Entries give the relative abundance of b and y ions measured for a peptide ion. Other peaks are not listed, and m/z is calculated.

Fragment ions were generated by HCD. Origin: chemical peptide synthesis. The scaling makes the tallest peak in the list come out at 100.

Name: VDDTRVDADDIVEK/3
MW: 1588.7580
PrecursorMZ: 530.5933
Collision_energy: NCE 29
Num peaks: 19
147.113 7 y1
215.103 8 b2
276.155 7 y2
330.130 1 b3
375.224 6 y3
488.308 5 y4
551.736 1 b10++
580.301 1 y10++
587.278 2 b5
603.335 2 y5
630.825 37 y11++
686.347 1 b6
688.339 48 y12++
718.362 1 y6
745.852 100 y13++
789.399 3 y7
904.426 2 y8
1102.465 1 b10
1215.549 8 b11

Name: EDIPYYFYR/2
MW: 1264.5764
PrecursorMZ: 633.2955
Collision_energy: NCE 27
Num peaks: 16
175.119 2 y1
245.077 45 b2
338.182 3 y2
358.161 5 b3
406.192 1 y5++
454.719 59 y6++
455.214 26 b4
485.251 8 y3
511.261 4 y7++
618.277 1 b5
648.314 19 y4
781.340 1 b6
811.377 15 y5
908.430 100 y6
1021.514 3 y7
1136.541 1 y8

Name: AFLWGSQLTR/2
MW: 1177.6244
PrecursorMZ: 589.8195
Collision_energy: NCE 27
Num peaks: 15
175.119 3 y1
219.113 58 b2
276.167 5 y2
332.197 29 b3
389.251 3 y3
424.225 13 y7++
480.767 19 y8++
517.309 3 y4
518.276 8 b4
554.301 2 y9++
604.341 12 y5
661.363 97 y6
847.442 100 y7
960.526 31 y8
1004.520 1 b9

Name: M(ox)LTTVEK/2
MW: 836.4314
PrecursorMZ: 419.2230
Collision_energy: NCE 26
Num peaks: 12
147.113 35 y1
261.127 25 b2
276.155 26 y2
289.163 2 y5++
345.705 1 y6++
362.174 5 b3
375.224 14 y3
463.222 1 b4
476.271 24 y4
562.291 1 b5
577.319 100 y5
690.403 23 y6

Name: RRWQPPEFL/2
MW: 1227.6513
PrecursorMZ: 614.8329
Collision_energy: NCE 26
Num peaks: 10
132.102 5 y1
279.170 13 y2
313.210 4 b2
475.751 100 b7++
499.289 3 b3
505.266 5 y4
549.286 28 b8++
602.318 75 y5
627.347 27 b4
730.377 4 y6

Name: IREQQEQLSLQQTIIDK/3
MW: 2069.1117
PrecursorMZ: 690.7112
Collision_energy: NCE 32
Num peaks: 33
147.113 21 y1
262.140 54 y2
264.150 5 b4++
270.192 14 b2
328.180 12 b5++
375.224 46 y3
392.701 33 b6++
399.235 7 b3
423.240 3 y7++
456.730 29 b7++
479.782 6 y8++
488.308 25 y4
513.272 17 b8++
527.294 36 b4
556.788 14 b9++
589.356 39 y5
613.330 2 b10++
655.352 57 b5
717.414 44 y6
741.389 2 b12++
784.395 71 b6
791.913 2 b13++
845.473 62 y7
912.453 100 b7
958.557 39 y8
1025.537 27 b8
1045.589 79 y9
1112.569 24 b9
1158.673 22 y10
1225.654 12 b10
1286.731 5 y11
1353.712 6 b11
1415.774 2 y12

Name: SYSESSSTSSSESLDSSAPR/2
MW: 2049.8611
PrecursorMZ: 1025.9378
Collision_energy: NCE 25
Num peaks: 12
272.172 55 y2
517.273 36 y5
632.300 49 y6
832.416 74 y8
900.890 30 y18++
1048.491 76 y10
1135.523 70 y11
1222.555 100 y12
1323.602 73 y13
1410.634 51 y14
1497.666 44 y15
1584.698 50 y16

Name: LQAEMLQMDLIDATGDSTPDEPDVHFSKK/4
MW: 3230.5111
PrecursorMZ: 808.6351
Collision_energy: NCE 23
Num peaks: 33
147.113 13 y1
242.150 51 b2
275.208 5 y2
313.187 15 b3
362.240 5 y3
442.230 14 b4
479.261 8 y8++
509.308 11 y4
573.270 35 b5
587.276 19 y16+++
601.296 6 y10++
646.367 7 y5
649.822 39 y11++
686.354 35 b6
700.346 11 y12++
743.862 19 y13++
745.436 13 y6
801.376 26 y14++
814.413 32 b7
829.886 78 y15++
849.395 9 y23+++
880.410 57 y16++
915.929 47 y17++
945.453 6 b8
957.515 19 y8
973.442 100 y18++
1029.984 35 y19++
1060.480 49 b9
1086.526 5 y20++
1144.040 8 y21++
1173.564 33 b10
1209.560 8 y22++
1298.638 35 y11

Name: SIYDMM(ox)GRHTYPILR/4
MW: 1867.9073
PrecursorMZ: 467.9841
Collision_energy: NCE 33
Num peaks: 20
175.119 30 y1
201.123 27 b2
249.674 22 y4++
288.203 9 y2
401.287 9 y3
450.259 6 y7++
464.241 7 y11+++
490.216 3 b12+++
498.340 100 y4
502.583 3 y12+++
554.239 3 b9++
556.820 24 y9++
556.938 24 y13+++
630.338 16 y10++
661.403 15 y5
695.858 31 y11++
753.371 32 y12++
762.451 14 y6
834.903 3 y13++
899.510 4 y7

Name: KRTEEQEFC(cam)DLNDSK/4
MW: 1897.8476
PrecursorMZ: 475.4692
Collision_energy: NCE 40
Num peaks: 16
147.113 48 y1
234.145 100 y2
322.672 4 b5++
349.172 31 y3
386.701 19 b6++
451.222 32 b7++
463.215 77 y4
515.294 16 b4
524.757 21 b8++
576.299 22 y5
644.336 28 b5
662.285 5 b10++
691.326 22 y6
772.395 26 b6
901.437 43 b7
1048.506 5 b8

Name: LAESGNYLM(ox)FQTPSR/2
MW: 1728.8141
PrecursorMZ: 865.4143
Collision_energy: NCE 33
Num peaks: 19
175.119 15 y1
185.128 59 b2
262.151 5 y2
314.171 21 b3
359.204 100 y3
401.203 3 b4
460.251 57 y4
572.267 5 b6
579.784 2 y9++
588.310 32 y5
735.378 72 y6
848.415 2 b8
882.414 54 y7
995.498 51 y8
1158.561 19 y9
1272.604 7 y10
1329.626 16 y11
1416.658 17 y12
1545.700 2 y13